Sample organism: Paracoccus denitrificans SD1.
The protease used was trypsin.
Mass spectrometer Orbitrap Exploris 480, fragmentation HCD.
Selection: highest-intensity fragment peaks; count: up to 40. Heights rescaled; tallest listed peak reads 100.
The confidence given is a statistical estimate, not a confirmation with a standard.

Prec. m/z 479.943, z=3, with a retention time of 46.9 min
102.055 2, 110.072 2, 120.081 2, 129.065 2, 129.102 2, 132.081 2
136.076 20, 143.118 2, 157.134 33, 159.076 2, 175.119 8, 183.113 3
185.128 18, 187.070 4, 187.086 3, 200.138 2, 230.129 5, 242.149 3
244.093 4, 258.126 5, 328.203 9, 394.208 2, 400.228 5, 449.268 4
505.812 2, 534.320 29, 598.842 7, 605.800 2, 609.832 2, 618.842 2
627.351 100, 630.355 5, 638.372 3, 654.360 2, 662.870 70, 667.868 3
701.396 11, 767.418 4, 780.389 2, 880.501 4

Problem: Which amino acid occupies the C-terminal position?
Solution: It is arginine (R).

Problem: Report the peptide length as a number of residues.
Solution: 13 residues long.

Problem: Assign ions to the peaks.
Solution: y(1) 175.119 | y(3) 400.228 | y(5)^2 328.203 | y(7)^2 449.268 | y(8)^2 505.812 | y(9)^2 534.320 | y(10)^2 598.842 | y(11)^2 627.351 | y(12)^2 662.870 | b(2) 185.128 | b(3) 242.149 | y(5)-NH3 638.372 | y(6)-NH3 767.418 | y(7)-NH3 880.501 | y(11)-NH3^2 618.842 | y(12)-NH3^2 654.360 | a(2) 157.134 | internal AG 129.065 | internal GE-CO 159.076 | internal GE 187.070 | internal GEG 244.093 | immonium E 102.055

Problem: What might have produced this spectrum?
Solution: LAGEGLLEVRPQR [very high, 99%]

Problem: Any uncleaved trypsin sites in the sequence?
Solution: It has none.